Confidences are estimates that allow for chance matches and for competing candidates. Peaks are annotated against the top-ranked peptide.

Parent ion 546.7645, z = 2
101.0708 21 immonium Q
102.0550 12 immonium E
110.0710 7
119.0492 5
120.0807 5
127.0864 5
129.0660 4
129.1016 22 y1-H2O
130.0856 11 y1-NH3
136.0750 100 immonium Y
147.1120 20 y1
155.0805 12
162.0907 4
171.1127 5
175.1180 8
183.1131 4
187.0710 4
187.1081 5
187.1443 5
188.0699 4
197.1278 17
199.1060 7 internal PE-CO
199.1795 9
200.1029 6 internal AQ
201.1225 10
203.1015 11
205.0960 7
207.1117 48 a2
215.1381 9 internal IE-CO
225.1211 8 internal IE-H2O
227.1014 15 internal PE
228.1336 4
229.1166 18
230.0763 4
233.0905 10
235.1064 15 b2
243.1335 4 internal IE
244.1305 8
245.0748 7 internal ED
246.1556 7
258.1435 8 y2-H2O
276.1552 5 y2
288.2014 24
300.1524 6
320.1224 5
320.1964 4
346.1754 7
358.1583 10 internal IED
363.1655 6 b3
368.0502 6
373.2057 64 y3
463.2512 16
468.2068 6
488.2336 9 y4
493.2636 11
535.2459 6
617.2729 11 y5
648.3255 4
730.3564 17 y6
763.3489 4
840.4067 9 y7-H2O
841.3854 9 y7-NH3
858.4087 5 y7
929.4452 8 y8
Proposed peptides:
1) YAQIEDPEK (0.99)
Modifications: none
Monoisotopic mass: 1091.5135 Da
Precursor error: +0.9 ppm
Explained intensity: 62%
Residues the ladder does not order: none

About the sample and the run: The sample comes from Saccharomycopsis capsularis. The study tests whether the conserved tRNA-Leu(CAG) gene in Saccharomycopsis yeasts leads to leucine translation of CUG codons, which are normally read as serine. This dataset holds proteomics of wild-type S. capsularis grown vegetatively on YPD agar, measured as whole cell lysates or pseudo-fractions. Experimental condition: strain: NRRL Y-17639; genotype: wild type; material: cells; medium: YPD agar; time: vegetative growth, 3 days. Enzyme: trypsin. Data were collected on Q Exactive. Multiply charged fragments may be listed at their singly charged m/z, since the data were charge-deconvoluted.